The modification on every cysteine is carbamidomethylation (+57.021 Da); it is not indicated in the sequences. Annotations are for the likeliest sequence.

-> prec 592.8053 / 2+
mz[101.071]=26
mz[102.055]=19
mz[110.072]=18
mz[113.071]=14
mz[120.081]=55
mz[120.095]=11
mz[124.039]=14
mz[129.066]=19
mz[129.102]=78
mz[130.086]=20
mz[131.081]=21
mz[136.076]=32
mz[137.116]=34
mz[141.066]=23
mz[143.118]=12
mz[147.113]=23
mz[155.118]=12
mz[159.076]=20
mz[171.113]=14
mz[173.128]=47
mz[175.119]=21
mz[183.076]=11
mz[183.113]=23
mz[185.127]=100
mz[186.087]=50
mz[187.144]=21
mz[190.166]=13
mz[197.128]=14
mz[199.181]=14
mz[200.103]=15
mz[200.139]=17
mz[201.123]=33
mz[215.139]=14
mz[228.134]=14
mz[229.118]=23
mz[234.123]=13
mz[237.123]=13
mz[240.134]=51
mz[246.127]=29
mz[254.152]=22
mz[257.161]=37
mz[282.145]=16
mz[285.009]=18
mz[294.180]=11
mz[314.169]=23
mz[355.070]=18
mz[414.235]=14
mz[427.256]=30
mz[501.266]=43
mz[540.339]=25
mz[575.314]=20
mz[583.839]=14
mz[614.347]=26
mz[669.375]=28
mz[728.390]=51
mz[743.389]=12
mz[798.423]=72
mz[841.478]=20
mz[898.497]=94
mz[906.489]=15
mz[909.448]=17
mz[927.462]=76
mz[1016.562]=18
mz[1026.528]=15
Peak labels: 185.127 (y1 +R(+10.01)); 314.169 (y2 +E); 427.256 (y3 +I); 540.339 (y4 +I); 669.375 (y5 +E); 798.423 (y6 +E); 927.462 (y7 +E); 1026.528 (y8 +V); 159.076 (b2 +GT); 909.448 (y7-H2O); 141.066 (b2-H2O); 240.134 (b3-H2O); 131.081 (a2); 102.055 (immonium E)
Plausible peptides:
1) GTVEEEIIER(+10.01), 0.99
Mods: a heavy SILAC label on R10
Formula: C43[13C]6H83N9[15N]4O20
Precursor error: +0.0 ppm
Explained intensity: 30%
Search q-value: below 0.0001
Protein: Chromodomain-helicase-DNA-binding protein 2 (CHD2, O14647)
Taxon: Homo sapiens
Precursor neutral mass: 1183.596 Da

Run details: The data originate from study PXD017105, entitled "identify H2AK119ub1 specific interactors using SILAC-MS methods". In terms of species, the sample is from Homo sapiens. The digestion used trypsin. The instrument was Q Exactive, and the fragmentation method was HCD.